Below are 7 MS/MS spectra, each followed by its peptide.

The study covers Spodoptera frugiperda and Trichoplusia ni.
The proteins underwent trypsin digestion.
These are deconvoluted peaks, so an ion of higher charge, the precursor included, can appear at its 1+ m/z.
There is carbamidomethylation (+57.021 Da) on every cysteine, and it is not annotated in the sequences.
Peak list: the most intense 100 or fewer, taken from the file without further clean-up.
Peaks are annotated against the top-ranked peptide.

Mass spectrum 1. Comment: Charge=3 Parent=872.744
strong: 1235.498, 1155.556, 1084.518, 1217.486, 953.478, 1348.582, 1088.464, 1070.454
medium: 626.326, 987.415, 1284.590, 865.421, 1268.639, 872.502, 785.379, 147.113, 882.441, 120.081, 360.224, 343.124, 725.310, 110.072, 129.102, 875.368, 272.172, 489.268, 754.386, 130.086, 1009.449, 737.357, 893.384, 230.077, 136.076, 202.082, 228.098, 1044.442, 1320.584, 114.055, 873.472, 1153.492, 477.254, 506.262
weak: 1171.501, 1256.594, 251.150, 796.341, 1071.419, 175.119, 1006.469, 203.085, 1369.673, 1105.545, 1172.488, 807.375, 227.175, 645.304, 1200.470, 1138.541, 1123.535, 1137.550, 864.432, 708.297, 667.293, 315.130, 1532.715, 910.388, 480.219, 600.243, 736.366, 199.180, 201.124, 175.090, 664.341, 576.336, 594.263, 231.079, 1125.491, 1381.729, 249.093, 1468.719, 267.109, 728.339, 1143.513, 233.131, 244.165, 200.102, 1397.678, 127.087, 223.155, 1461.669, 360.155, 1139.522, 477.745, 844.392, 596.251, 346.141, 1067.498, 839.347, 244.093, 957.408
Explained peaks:
147.113 → y(1)+
360.224 → y(4)+
489.268 → y(5)+
626.326 → y(6)+
754.386 → y(7)+
882.441 → y(8)+
953.478 → y(9)+
1084.518 → y(10)+
1155.556 → y(11)+
1268.639 → y(12)+
1381.729 → y(13)+
1137.550 → y(20)++
114.055 → b(1)+
228.098 → b(2)+
343.124 → b(3)+
987.415 → b(8)+
1088.464 → b(9)+
1235.498 → b(10)+
1348.582 → b(11)+
1461.669 → b(12)+
1532.715 → b(13)+
129.102 → y(1)-H2O+
130.086 → y(1)-NH3+
736.366 → y(7)-H2O+
737.357 → y(7)-NH3+
864.432 → y(8)-H2O+
865.421 → y(8)-NH3+
1067.498 → y(10)-NH3+
708.297 → b(6)-NH3+
1070.454 → b(9)-H2O+
1171.501 → b(10)-CH4SO+
1217.486 → b(10)-H2O+
1284.590 → b(11)-CH4SO+
200.102 → a(2)+
315.130 → a(3)+
1320.584 → a(11)+
175.090 → internal AM-CO
199.180 → internal LL-CO
202.082 → internal ND-CO
203.085 → internal AM
227.175 → internal LL
230.077 → internal ND
244.093 → internal EGG
267.109 → internal HE
110.072 → immonium H
120.081 → immonium F
231.079 → internal ND isotope
Possible sequences:
  [Acetyl]-ANDPERFDTM[Oxidation]LLAMAQQHEGGVK (prob. 99%)
Intensity explained: 71%
Bonds covered: 16 of 22

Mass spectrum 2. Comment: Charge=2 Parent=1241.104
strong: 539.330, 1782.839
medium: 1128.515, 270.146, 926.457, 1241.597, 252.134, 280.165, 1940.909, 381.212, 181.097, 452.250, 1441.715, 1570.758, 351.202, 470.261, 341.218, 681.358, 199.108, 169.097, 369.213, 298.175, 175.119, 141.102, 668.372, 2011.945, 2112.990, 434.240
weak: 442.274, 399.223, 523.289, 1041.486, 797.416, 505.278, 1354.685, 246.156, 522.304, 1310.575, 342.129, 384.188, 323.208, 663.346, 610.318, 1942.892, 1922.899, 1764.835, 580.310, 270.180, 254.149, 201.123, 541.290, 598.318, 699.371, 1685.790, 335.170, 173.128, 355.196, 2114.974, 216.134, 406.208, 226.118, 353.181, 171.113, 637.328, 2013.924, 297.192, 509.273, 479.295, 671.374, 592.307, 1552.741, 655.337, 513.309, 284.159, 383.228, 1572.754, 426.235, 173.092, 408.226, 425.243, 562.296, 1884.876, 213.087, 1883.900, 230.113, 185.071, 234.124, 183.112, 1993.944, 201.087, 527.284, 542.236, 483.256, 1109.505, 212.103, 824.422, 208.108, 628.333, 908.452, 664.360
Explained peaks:
175.119 → y(1)+
246.156 → y(2)+
442.274 → y(4)+
539.330 → y(5)+
668.372 → y(6)+
797.416 → y(7)+
926.457 → y(8)+
1041.486 → y(9)+
1128.515 → y(10)+
1354.685 → y(12)+
1441.715 → y(13)+
1570.758 → y(14)+
1685.790 → y(15)+
1782.839 → y(16)+
1883.900 → y(17)+
1940.909 → y(18)+
2011.945 → y(19)+
2112.990 → y(20)+
169.097 → b(2)+
270.146 → b(3)+
369.213 → b(4)+
470.261 → b(5)+
598.318 → b(7)+
699.371 → b(8)+
1942.892 → b(19)+
522.304 → y(5)-NH3+
908.452 → y(8)-H2O+
1552.741 → y(14)-H2O+
1764.835 → y(16)-H2O+
1922.899 → y(18)-H2O+
1993.944 → y(19)-H2O+
252.134 → b(3)-H2O+
351.202 → b(4)-H2O+
452.250 → b(5)-H2O+
523.289 → b(6)-H2O+
580.310 → b(7)-H2O+
681.358 → b(8)-H2O+
1109.505 → b(12)-H2O+
141.102 → a(2)+
341.218 → a(4)+
671.374 → a(8)+
171.113 → internal VA
173.092 → internal TA
173.128 → internal TV-CO
181.097 → internal PT-H2O
183.112 → internal TV-H2O
199.108 → internal PT
201.123 → internal TV
212.103 → internal TAG-H2O
213.087 → internal PD
230.113 → internal TAG
280.165 → internal PTV-H2O
298.175 → internal PTV
342.129 → internal PDE
399.223 → internal PTVT
527.284 → internal PTVTAG
Possible sequences:
  APTVTAGTPDESIISDEEEPPVAR (prob. 99%)
Intensity explained: 77%
Bonds covered: 20 of 23
From protein: cAMP-dependent protein kinase type II regulatory subunit (LOC118266314, A0A2H1V1E6)
Position in protein: 56-79

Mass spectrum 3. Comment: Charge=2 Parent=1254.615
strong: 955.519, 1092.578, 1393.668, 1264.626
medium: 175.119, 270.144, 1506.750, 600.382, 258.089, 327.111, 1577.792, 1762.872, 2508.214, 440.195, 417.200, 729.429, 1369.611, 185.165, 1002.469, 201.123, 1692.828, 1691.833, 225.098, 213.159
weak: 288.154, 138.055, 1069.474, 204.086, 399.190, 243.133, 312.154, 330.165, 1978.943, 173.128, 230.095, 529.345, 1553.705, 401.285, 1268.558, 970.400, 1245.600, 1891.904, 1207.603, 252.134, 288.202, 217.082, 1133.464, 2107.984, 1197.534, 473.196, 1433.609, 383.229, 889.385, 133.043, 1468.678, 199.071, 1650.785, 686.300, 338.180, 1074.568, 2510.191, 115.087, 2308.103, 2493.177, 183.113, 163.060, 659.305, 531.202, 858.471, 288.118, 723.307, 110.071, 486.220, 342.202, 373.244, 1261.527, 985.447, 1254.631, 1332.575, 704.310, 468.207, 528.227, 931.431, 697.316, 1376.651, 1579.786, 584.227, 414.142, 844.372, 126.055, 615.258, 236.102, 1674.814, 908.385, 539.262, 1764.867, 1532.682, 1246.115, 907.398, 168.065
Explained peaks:
175.119 → y(1)+
288.202 → y(2)+
401.285 → y(3)+
529.345 → y(4)+
600.382 → y(5)+
729.429 → y(6)+
858.471 → y(7)+
955.519 → y(8)+
1092.578 → y(9)+
1207.603 → y(10)+
1264.626 → y(11)+
1393.668 → y(12)+
1506.750 → y(13)+
1577.792 → y(14)+
1691.833 → y(15)+
1762.872 → y(16)+
1891.904 → y(17)+
1978.943 → y(18)+
2107.984 → y(19)+
2308.103 → y(21)+
201.123 → b(2)+
288.154 → b(3)+
931.431 → b(9)+
1002.469 → b(10)+
1553.705 → b(15)+
1074.568 → y(9)-H2O+
1376.651 → y(12)-NH3+
1674.814 → y(15)-NH3+
183.113 → b(2)-H2O+
270.144 → b(3)-H2O+
383.229 → b(4)-H2O+
985.447 → b(10)-NH3+
173.128 → a(2)+
1245.600 → parent-H2O++
2508.214 → parent+
199.071 → internal ES-H2O
217.082 → internal ES
243.133 → internal LE
288.118 → internal SEA
312.154 → internal SLE-H2O
330.165 → internal SLE
417.200 → internal SSLE
110.071 → immonium H
1692.828 → y(15)+ isotope
Possible sequences:
  ISSLESEANAIEGDHPEEAQLIR (prob. 99%)
Intensity explained: 66%
Bonds covered: 21 of 22

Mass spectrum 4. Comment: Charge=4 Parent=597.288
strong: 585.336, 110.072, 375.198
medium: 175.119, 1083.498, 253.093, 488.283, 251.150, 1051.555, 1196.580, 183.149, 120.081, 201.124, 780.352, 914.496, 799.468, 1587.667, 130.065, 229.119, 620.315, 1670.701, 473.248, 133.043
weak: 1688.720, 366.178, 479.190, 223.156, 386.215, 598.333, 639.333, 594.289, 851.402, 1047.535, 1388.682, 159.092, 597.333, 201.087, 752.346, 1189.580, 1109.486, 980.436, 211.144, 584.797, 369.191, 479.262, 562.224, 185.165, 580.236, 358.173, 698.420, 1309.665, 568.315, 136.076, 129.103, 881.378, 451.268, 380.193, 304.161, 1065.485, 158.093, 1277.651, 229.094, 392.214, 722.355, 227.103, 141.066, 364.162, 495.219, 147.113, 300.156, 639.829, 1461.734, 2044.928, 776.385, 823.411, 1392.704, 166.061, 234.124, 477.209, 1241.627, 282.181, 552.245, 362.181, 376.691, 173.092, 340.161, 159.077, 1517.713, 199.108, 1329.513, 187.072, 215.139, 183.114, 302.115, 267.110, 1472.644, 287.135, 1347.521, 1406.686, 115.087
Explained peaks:
175.119 → y(1)+
304.161 → y(2)+
375.198 → y(3)+
488.283 → y(4)+
585.336 → y(5)+
698.420 → y(6)+
799.468 → y(7)+
914.496 → y(8)+
1051.555 → y(9)+
1277.651 → y(11)+
639.333 → y(11)++
1406.686 → y(12)+
2044.928 → y(17)+
229.119 → b(2)+
479.262 → b(4)+
594.289 → b(5)+
851.402 → b(7)+
1109.486 → b(9)+
1472.644 → b(12)+
1587.667 → b(13)+
1688.720 → b(14)+
158.093 → y(1)-NH3+
287.135 → y(2)-NH3+
358.173 → y(3)-NH3+
568.315 → y(5)-NH3+
1388.682 → y(12)-H2O+
1517.713 → y(13)-H2O+
1670.701 → b(14)-H2O+
201.124 → a(2)+
451.268 → a(4)+
823.411 → a(7)+
173.092 → internal AE-CO
183.149 → internal LP-CO
199.108 → internal EP-CO
201.087 → internal AE
211.144 → internal LP
215.139 → internal TL
223.156 → internal LH-CO
227.103 → internal EP
251.150 → internal LH
253.093 → internal HD
267.110 → internal EH
282.181 → internal PIA
302.115 → internal DW
362.181 → internal ELH-H2O
364.162 → internal PEH
366.178 → internal LHD
380.193 → internal ELH
479.190 → internal PEHD
495.219 → internal ELHD
580.236 → internal PEHDT
110.072 → immonium H
159.092 → immonium W
639.829 → y(11)++ isotope
Possible sequences:
  VELHDWAEEPEHDTLPIAER (prob. 99%)
Intensity explained: 67%
Bonds covered: 16 of 19

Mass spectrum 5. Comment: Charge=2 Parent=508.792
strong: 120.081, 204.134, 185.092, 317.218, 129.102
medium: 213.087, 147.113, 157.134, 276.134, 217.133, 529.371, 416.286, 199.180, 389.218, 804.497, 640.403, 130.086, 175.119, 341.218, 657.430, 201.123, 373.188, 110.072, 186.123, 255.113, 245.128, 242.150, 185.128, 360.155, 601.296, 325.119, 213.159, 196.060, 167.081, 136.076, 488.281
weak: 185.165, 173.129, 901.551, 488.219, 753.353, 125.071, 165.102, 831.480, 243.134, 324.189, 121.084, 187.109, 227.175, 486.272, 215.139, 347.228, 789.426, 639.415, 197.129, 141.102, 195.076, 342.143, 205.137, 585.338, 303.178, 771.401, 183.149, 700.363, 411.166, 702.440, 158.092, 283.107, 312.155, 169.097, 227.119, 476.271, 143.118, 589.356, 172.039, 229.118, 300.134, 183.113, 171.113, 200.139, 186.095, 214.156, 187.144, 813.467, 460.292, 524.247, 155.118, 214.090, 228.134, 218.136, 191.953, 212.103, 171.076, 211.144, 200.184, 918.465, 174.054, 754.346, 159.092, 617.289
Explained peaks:
147.113 → y(1)+
204.134 → y(2)+
317.218 → y(3)+
416.286 → y(4)+
529.371 → y(5)+
657.430 → y(6)+
804.497 → y(7)+
901.551 → y(8)+
213.087 → b(2)+
360.155 → b(3)+
488.219 → b(4)+
601.296 → b(5)+
700.363 → b(6)+
129.102 → y(1)-H2O+
130.086 → y(1)-NH3+
186.123 → y(2)-H2O+
187.109 → y(2)-NH3+
640.403 → y(6)-NH3+
195.076 → b(2)-H2O+
342.143 → b(3)-H2O+
185.092 → a(2)+
143.118 → internal IG-CO
171.113 → internal IG
185.165 → internal LV-CO
213.159 → internal LV
214.156 → internal QL-CO
217.133 → internal PF-CO
242.150 → internal QL
245.128 → internal PF
276.134 → internal FQ
341.218 → internal QLV
373.188 → internal PFQ
389.218 → internal FQL
486.272 → internal PFQL
585.338 → internal PFQLV
120.081 → immonium F
121.084 → immonium F isotope
186.095 → a(2)+ isotope
205.137 → y(2)+ isotope
214.090 → b(2)+ isotope
218.136 → internal PF-CO isotope
Possible sequences:
  DPFQLVIGK (prob. 99%)
Intensity explained: 67%
Bonds covered: 8 of 8

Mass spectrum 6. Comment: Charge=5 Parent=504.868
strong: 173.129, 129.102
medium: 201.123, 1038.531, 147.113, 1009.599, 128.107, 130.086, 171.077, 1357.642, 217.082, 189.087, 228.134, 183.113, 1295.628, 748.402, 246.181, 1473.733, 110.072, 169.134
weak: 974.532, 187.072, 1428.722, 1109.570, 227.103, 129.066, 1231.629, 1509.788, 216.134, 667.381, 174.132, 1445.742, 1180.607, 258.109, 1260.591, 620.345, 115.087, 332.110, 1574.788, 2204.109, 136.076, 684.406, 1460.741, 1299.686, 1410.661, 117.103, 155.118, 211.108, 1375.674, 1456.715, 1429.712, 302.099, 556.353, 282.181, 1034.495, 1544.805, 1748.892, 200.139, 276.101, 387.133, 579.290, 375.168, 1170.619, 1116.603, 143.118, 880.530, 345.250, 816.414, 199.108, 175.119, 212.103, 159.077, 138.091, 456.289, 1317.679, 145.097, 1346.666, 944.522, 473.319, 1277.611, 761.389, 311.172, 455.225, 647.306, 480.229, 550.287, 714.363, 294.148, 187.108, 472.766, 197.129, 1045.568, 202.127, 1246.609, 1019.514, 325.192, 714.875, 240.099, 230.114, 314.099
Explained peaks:
147.113 → y(1)+
246.181 → y(2)+
345.250 → y(3)+
173.129 → y(3)++
620.345 → y(5)+
748.402 → y(6)+
944.522 → y(8)+
472.766 → y(8)++
1170.619 → y(10)+
1748.892 → y(15)+
201.123 → b(2)+
129.102 → y(1)-H2O+
130.086 → y(1)-NH3+
684.406 → y(6)-CH4SO+
880.530 → y(8)-CH4SO+
1038.531 → y(18)-NH3++
2204.109 → y(19)-NH3+
183.113 → b(2)-H2O+
282.181 → b(3)-H2O+
375.168 → internal VQM[Oxidation]
579.290 → internal PSHEK
110.072 → immonium H
202.127 → b(2)+ isotope
Possible sequences:
  VTVQESKPSHEKPEPVQM[Oxidation]QVVK (prob. 90%)
Intensity explained: 42%
Bonds covered: 9 of 21

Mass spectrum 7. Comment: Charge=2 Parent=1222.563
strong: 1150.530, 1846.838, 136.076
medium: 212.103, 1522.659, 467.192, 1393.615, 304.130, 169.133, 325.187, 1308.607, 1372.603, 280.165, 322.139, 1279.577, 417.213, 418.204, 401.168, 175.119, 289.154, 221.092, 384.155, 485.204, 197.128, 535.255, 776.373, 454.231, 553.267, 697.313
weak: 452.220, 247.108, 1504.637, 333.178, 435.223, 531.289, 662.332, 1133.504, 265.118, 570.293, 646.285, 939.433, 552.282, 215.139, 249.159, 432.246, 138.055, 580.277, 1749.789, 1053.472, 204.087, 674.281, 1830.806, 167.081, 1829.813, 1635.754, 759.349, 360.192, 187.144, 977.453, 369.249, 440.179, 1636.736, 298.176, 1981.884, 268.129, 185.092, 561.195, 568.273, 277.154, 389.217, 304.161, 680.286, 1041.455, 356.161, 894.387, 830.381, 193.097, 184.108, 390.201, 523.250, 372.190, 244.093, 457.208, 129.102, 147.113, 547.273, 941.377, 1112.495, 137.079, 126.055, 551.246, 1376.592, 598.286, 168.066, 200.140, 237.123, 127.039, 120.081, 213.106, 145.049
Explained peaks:
175.119 → y(1)+
304.161 → y(2)+
418.204 → y(3)+
531.289 → y(4)+
662.332 → y(5)+
776.373 → y(6)+
939.433 → y(7)+
1053.472 → y(8)+
1150.530 → y(9)+
1279.577 → y(10)+
1393.615 → y(11)+
697.313 → y(11)++
1522.659 → y(12)+
1635.754 → y(13)+
1749.789 → y(14)+
1846.838 → y(15)+
221.092 → b(2)+
384.155 → b(3)+
485.204 → b(4)+
598.286 → b(5)+
759.349 → y(6)-NH3+
1133.504 → y(9)-NH3+
1376.592 → y(11)-NH3+
1504.637 → y(12)-H2O+
1829.813 → y(15)-NH3+
467.192 → b(4)-H2O+
580.277 → b(5)-H2O+
193.097 → a(2)+
356.161 → a(3)+
457.208 → a(4)+
570.293 → a(5)+
184.108 → internal PN-CO
187.144 → internal TL-CO
197.128 → internal TL-H2O
212.103 → internal PN
215.139 → internal TL
237.123 → internal YT-CO
244.093 → internal EN
247.108 → internal YT-H2O
265.118 → internal YT
304.130 → internal GYT-H2O
322.139 → internal GYT
325.187 → internal LPN
435.223 → internal GYTL
454.231 → internal PNIE
568.273 → internal PNIEN
136.076 → immonium Y
137.079 → immonium Y isotope
213.106 → internal PN isotope
1830.806 → y(15)-NH3+ isotope
Possible sequences:
  YGYTLPNIENEPNYNMLNER (prob. 99%)
Intensity explained: 68%
Bonds covered: 18 of 19
From protein: Large ribosomal subunit protein uL15m (LOC118273266, A0A2H1VD17)
Position in protein: 238-257